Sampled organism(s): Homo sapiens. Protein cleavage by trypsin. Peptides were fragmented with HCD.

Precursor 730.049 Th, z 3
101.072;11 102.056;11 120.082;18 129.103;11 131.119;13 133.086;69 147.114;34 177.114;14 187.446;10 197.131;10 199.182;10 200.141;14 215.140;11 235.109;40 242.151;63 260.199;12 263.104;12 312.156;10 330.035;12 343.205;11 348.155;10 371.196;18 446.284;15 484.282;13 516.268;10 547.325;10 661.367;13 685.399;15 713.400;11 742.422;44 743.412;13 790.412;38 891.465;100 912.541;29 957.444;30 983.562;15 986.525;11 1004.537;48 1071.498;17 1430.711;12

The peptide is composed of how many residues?
19 residues.

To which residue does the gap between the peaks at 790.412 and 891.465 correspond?
The gap equals 101.053 and corresponds to threonine (T), which has a residue mass of 101.048.

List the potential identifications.
LQELADASENLLTENTWLK (high)

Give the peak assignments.
y1 147.114; y2 260.199; y3 446.284; y4 547.325; y5 661.367; y6 790.412; y7 891.465; y8 1004.537; b2 242.151; b3 371.196; b4 484.282; b9 957.444; b10 1071.498; y1-18 129.103; y8-18 986.525; y12-17 1430.711; int. LT-18 197.131; int. LT 215.140; imm(Q) 101.072; imm(E) 102.056

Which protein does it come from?
Thioredoxin domain-containing protein 11 (TXNDC11, Q6PKC3), residues 904 to 922.